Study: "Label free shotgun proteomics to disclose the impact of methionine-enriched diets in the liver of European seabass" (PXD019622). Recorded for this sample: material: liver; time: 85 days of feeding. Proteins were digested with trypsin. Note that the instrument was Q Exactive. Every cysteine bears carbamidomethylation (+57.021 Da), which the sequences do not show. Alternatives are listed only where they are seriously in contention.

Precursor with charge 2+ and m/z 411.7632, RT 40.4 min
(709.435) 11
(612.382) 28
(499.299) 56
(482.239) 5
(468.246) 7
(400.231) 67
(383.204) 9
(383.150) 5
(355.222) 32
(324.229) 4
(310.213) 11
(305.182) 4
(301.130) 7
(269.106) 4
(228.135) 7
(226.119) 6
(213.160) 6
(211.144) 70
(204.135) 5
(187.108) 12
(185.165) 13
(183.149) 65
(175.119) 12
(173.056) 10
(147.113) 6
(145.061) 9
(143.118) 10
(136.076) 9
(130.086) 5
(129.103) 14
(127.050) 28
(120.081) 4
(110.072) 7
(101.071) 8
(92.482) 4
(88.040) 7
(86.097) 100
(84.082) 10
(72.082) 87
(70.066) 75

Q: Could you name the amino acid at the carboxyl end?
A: The residue is arginine (R).

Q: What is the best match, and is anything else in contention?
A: IPIVPQR
Certainty: very high

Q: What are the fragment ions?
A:
| m/z | ion |
|---|---|
| 175.12 | y1 |
| 400.23 | y3 |
| 499.30 | y4 |
| 612.38 | y5 |
| 709.44 | y6 |
| 355.22 | y6(2+) |
| 211.14 | b2 |
| 324.23 | b3 |
| 383.20 | y3-NH3 |
| 183.15 | a2 |
| 185.17 | internal IV-CO |
| 213.16 | internal IV |
| 226.12 | internal PQ |
| 310.21 | internal PIV |
| 70.07 | imm(P) |
| 72.08 | imm(V) |
| 86.10 | imm(L/I) |
| 101.07 | imm(Q) |

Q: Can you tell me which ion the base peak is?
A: m/z 86.097 = imm(L/I); the immonium ion of leucine or isoleucine.